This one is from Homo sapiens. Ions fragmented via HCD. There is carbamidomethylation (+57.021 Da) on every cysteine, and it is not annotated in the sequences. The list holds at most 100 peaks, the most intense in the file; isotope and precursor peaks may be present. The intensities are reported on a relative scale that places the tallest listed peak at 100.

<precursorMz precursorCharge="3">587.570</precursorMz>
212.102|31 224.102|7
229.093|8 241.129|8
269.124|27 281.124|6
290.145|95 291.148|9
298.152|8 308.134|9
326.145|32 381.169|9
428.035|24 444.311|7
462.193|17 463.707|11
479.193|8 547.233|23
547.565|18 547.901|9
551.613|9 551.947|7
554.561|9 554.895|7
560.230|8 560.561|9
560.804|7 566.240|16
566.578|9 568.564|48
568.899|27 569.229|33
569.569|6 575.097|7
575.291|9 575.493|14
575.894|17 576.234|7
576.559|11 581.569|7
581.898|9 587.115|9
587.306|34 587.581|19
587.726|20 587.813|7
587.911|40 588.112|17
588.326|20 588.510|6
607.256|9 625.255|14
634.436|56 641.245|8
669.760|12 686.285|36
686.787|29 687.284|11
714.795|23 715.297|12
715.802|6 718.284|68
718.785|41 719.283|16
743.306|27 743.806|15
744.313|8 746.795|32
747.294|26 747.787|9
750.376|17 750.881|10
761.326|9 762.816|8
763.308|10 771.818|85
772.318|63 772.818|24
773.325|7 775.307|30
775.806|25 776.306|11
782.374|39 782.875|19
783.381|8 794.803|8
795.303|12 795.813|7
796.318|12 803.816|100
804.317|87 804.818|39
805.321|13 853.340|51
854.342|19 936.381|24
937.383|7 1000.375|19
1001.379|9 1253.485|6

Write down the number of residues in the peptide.
19 residues long.

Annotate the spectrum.
290.145 -> y2 +DR; 462.193 -> y4 +GD; 625.255 -> y5 +Y; 796.318 -> y7 +GN; 853.340 -> y8 +G; 1000.375 -> y9 +M[Oxidation]; 641.245 -> y12++ +GSH; 669.760 -> y13++ +G; 718.284 -> y14++ +P; 746.795 -> y15++ +G; 775.307 -> y16++ +G; 803.816 -> y17++ +G; 568.564 -> y18+++ +P; 212.102 -> b3 +GPG; 269.124 -> b4 +G; 326.145 -> b5 +G; 761.326 -> b10; 381.169 -> b10++; 936.381 -> y9-CH4SO; 686.285 -> y14-CH4SO++; 714.795 -> y15-CH4SO++; 743.306 -> y16-CH4SO++; 771.818 -> y17-CH4SO++; 794.803 -> y17-H2O++; 795.303 -> y17-NH3++; 308.134 -> b5-H2O; 241.129 -> a4; 298.152 -> a5; 566.240 -> parent-CH4SO+++; 581.569 -> parent-H2O+++; 581.898 -> parent-NH3+++; 229.093 -> int(GGN); 291.148 -> y2 isotope; 566.578 -> parent-CH4SO+++ isotope; 568.899 -> y18+++ isotope; 569.229 -> y18+++ 2nd isotope; 569.569 -> y18+++ 3rd isotope; 686.787 -> y14-CH4SO++ isotope; 687.284 -> y14-CH4SO++ 2nd isotope; 715.297 -> y15-CH4SO++ isotope; 715.802 -> y15-CH4SO++ 2nd isotope; 718.785 -> y14++ isotope; 719.283 -> y14++ 2nd isotope; 743.806 -> y16-CH4SO++ isotope; 744.313 -> y16-CH4SO++ 2nd isotope; 747.294 -> y15++ isotope; 772.318 -> y17-CH4SO++ isotope; 772.818 -> y17-CH4SO++ 2nd isotope; 773.325 -> y17-CH4SO++ 3rd isotope; 775.806 -> y16++ isotope; 776.306 -> y16++ 2nd isotope; 804.317 -> y17++ isotope; 804.818 -> y17++ 2nd isotope; 805.321 -> y17++ 3rd isotope; 854.342 -> y8 isotope; 937.383 -> y9-CH4SO isotope; 1001.379 -> y9 isotope

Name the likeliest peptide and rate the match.
GPGGGPGGSHM[Oxidation]GGNYGDDR (99%)